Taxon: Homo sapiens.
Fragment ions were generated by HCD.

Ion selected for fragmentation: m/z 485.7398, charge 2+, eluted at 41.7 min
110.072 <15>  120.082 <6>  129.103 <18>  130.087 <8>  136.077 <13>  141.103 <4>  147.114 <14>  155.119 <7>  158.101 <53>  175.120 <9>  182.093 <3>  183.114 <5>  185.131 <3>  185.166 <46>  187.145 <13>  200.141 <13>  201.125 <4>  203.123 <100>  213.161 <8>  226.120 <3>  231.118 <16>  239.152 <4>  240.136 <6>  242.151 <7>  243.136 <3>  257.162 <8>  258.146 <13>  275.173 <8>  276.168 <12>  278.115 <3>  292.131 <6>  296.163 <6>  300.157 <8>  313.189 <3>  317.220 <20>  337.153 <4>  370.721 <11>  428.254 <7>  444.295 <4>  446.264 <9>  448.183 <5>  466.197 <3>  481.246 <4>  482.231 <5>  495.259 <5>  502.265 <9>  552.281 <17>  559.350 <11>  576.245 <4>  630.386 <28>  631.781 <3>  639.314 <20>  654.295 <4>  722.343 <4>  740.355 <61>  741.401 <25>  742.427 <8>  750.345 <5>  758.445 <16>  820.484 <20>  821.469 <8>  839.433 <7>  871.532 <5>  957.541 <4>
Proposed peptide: MVTSGGYQK
Assignment confidence: 99%
PTMs: none | Theoretical neutral mass: 969.4590 Da | Precursor error: +6.3 ppm | Observed mass: 969.465 Da
Fragment ions:
110.072 <15> [n/a]  120.082 <6> [n/a]  129.103 <18> [y1-H2O]  130.087 <8> [y1-NH3]  136.077 <13> [immonium Y]  141.103 <4> [n/a]  147.114 <14> [y1]  155.119 <7> [n/a]  158.101 <53> [n/a]  175.120 <9> [n/a]  182.093 <3> [n/a]  183.114 <5> [n/a]  185.131 <3> [n/a]  185.166 <46> [n/a]  187.145 <13> [n/a]  200.141 <13> [n/a]  201.125 <4> [n/a]  203.123 <100> [a2]  213.161 <8> [n/a]  226.120 <3> [n/a]  231.118 <16> [b2]  239.152 <4> [n/a]  240.136 <6> [n/a]  242.151 <7> [n/a]  243.136 <3> [n/a]  257.162 <8> [y2-H2O]  258.146 <13> [y2-NH3]  275.173 <8> [y2]  276.168 <12> [n/a]  278.115 <3> [int(GGY)]  292.131 <6> [n/a]  296.163 <6> [n/a]  300.157 <8> [n/a]  313.189 <3> [n/a]  317.220 <20> [n/a]  337.153 <4> [n/a]  370.721 <11> [n/a]  428.254 <7> [n/a]  444.295 <4> [n/a]  446.264 <9> [n/a]  448.183 <5> [n/a]  466.197 <3> [n/a]  481.246 <4> [n/a]  482.231 <5> [n/a]  495.259 <5> [y4]  502.265 <9> [n/a]  552.281 <17> [y5]  559.350 <11> [n/a]  576.245 <4> [n/a]  630.386 <28> [n/a]  631.781 <3> [n/a]  639.314 <20> [y6]  654.295 <4> [n/a]  722.343 <4> [n/a]  740.355 <61> [y7]  741.401 <25> [n/a]  742.427 <8> [n/a]  750.345 <5> [n/a]  758.445 <16> [n/a]  820.484 <20> [n/a]  821.469 <8> [n/a]  839.433 <7> [y8]  871.532 <5> [n/a]  957.541 <4> [n/a]